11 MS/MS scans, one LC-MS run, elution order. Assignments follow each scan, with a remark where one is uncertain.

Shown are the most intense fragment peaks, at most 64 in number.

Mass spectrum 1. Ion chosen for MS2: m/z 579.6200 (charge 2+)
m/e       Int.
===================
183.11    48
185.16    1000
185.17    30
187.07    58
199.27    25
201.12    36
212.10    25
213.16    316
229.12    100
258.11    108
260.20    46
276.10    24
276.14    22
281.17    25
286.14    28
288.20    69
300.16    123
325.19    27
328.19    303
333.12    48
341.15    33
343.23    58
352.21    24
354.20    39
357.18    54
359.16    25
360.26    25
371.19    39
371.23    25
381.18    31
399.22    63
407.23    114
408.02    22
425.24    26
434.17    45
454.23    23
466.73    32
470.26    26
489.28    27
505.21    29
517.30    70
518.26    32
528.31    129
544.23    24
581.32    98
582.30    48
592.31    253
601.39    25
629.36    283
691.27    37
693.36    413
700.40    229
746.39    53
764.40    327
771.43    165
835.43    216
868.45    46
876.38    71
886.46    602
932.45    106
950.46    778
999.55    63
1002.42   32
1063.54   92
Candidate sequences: unknown
Precursor neutral mass: 1157.225 Da

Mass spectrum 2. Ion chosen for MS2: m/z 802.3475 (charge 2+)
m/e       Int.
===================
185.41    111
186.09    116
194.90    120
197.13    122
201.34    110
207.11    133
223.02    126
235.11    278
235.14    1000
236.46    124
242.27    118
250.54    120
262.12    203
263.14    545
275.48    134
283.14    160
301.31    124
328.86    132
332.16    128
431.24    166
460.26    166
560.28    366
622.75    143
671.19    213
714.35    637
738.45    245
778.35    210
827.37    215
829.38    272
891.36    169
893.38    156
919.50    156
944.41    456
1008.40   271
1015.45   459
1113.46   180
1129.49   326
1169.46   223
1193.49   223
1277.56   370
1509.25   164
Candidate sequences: no reliable match
Precursor neutral mass: 1602.680 Da
Seems to contain ions of: VYFNADDAM[+15.9949]EANAR [z=2] - b(2)+ 263.14, y(4)+ 431.24, y(5)+ 560.28, y(7)+ 778.35, y(8)+ 893.38, y(9)+ 1008.40, y(11)+ 1193.49

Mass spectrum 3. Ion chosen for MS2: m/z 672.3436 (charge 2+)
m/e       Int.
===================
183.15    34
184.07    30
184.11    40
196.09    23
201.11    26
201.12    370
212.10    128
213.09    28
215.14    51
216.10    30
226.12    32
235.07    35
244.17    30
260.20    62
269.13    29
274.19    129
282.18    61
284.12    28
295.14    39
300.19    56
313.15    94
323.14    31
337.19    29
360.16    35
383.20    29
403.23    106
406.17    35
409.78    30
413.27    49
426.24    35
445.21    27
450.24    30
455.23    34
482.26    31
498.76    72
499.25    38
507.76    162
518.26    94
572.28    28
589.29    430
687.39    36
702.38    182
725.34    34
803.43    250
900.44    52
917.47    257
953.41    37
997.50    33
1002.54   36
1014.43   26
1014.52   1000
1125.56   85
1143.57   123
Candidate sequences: no reliable match
Precursor neutral mass: 1342.673 Da

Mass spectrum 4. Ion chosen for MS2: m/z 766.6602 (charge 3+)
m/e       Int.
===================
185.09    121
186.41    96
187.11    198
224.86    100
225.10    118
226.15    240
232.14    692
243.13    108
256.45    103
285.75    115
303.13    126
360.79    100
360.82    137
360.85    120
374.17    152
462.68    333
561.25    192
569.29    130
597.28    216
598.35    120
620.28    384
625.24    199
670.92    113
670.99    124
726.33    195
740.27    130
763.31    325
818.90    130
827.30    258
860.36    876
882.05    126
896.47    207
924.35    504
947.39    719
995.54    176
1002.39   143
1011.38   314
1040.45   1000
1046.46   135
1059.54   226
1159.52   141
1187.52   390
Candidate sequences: unknown
Precursor neutral mass: 2296.959 Da
Seems to contain ions of: MAVSHAEAGADFVSPSDM[+15.9949]MDGR [z=3] - y(2)+ 232.14, b(6)+ 597.28, y(5)+ 625.24, b(7)+ 726.33, y(6)+ 740.27, y(7)+ 827.30, y(8)+ 924.35, y(9)+ 1011.38, b(11)+ 1040.45, b(12)+ 1187.52

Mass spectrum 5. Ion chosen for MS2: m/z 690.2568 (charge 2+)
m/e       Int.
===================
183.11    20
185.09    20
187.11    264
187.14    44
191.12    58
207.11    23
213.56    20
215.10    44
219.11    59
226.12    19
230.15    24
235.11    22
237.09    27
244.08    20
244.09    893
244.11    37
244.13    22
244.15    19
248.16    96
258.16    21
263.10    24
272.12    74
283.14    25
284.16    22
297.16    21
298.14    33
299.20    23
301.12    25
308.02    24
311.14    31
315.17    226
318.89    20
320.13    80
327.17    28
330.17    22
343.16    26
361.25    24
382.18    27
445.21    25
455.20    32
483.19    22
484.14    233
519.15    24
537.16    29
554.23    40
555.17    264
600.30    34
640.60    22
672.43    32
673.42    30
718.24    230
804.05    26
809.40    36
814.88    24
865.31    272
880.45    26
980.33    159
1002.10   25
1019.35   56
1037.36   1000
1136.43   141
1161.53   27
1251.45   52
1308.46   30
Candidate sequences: no confident match
Precursor neutral mass: 1378.499 Da

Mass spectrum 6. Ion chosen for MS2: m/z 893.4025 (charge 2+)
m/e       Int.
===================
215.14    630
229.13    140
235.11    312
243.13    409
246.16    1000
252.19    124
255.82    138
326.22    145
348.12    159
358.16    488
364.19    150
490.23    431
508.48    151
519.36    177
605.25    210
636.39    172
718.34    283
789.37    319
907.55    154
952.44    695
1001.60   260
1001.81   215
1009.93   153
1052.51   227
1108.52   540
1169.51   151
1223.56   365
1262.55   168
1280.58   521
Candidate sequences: no confident match
Precursor neutral mass: 1784.790 Da

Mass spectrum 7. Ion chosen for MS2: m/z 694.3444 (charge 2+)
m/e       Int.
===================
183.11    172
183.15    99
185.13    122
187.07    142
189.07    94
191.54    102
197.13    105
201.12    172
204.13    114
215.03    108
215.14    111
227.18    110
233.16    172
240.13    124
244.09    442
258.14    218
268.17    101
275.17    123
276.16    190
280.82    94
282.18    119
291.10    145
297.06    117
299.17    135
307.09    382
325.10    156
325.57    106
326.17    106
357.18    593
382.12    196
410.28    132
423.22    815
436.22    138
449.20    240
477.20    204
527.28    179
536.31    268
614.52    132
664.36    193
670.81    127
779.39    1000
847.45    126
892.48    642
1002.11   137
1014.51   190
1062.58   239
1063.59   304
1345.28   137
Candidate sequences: unknown
Precursor neutral mass: 1386.674 Da

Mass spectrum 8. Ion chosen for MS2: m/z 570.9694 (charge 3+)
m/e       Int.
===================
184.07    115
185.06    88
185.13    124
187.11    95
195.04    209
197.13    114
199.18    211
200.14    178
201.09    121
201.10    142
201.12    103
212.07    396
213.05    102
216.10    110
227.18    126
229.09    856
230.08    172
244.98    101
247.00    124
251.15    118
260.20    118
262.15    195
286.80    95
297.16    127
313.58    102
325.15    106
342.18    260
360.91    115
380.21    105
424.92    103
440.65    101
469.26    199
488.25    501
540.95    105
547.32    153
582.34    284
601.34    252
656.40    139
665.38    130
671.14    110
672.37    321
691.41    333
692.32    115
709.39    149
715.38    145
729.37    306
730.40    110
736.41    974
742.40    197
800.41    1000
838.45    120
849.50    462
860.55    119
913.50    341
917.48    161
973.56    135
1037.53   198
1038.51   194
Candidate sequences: not identified
Precursor neutral mass: 1709.886 Da

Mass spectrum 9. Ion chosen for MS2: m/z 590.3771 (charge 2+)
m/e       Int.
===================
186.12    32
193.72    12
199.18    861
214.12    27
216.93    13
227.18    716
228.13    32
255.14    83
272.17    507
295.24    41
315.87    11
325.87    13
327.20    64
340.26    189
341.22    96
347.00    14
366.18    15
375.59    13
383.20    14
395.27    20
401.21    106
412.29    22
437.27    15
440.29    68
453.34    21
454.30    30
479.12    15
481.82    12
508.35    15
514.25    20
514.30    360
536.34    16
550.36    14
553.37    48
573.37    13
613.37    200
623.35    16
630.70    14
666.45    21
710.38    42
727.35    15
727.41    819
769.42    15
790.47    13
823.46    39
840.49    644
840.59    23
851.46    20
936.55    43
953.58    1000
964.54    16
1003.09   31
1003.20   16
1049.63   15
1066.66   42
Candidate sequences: no peptide assigned
Precursor neutral mass: 1178.740 Da

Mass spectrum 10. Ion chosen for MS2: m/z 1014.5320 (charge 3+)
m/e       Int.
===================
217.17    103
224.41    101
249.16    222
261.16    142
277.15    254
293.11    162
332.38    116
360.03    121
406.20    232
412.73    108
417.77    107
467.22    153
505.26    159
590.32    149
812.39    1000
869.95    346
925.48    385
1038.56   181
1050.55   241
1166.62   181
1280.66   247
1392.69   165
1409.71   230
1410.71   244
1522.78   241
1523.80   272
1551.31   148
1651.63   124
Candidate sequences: no reliable match
Precursor neutral mass: 3040.574 Da
Seems to contain ions of: LYEVLENQIIPTFYER [z=2] - b(2)+ 277.15, b(3)+ 406.20, y(3)+ 467.22, b(4)+ 505.26, y(6)+ 812.39, y(7)+ 925.48, y(8)+ 1038.56, y(9)+ 1166.62, y(10)+ 1280.66, y(11)+ 1409.71, y(12)+ 1522.78

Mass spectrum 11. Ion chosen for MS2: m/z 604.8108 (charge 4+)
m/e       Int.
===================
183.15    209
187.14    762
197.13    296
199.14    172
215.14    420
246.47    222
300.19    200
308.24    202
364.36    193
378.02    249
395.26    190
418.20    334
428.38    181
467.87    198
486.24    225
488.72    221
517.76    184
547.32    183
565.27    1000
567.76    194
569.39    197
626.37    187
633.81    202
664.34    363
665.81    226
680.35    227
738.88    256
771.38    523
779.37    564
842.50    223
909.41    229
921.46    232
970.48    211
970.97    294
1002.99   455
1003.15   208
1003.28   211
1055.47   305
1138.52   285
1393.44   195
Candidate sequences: no reliable match
Precursor neutral mass: 2415.214 Da

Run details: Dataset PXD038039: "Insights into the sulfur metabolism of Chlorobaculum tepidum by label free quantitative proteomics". The sample was sourced from Chlorobaculum tepidum TLS. Experimental condition: material: whole cell lysate; time: 40 hours post incubation. The peptides come from proteins digested with trypsin. Fragment ions were generated by HCD.